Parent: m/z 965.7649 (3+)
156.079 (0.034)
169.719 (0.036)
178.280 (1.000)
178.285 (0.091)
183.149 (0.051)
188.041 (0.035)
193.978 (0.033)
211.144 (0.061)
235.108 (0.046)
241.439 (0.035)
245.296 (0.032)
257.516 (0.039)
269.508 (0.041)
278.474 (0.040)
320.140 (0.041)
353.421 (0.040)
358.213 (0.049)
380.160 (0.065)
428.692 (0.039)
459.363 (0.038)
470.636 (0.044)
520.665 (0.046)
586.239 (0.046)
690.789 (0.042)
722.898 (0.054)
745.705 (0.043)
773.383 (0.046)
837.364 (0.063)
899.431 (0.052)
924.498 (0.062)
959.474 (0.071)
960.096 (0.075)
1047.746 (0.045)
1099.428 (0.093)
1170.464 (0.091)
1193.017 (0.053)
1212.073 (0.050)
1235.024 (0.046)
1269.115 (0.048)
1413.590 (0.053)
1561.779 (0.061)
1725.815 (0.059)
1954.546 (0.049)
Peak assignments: 837.364 y7, 1099.428 y9, 1170.464 y10, 1193.017 y21(2+), 235.108 b2, 1725.815 b15, 380.160 b3-H2O, 960.096 precursor-NH3(3+)
Assignment: FSYIEETAKEEGVELADM[+15.9949]SLEDMDK
Estimated confidence: 0.55
Neutral mass: 2894.273 Da

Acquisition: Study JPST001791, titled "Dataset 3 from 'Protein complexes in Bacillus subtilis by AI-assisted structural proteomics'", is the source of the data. Organism: Bacillus subtilis subsp. subtilis str. 168. The sample: strain: 168; material: cells, soluble proteome; treatment: in-cell crosslinking with DSSO; extract: crosslinked peptides enriched by cation exchange and size exclusion chromatography. The proteins had been digested by trypsin. Instrument = Orbitrap Fusion Lumos.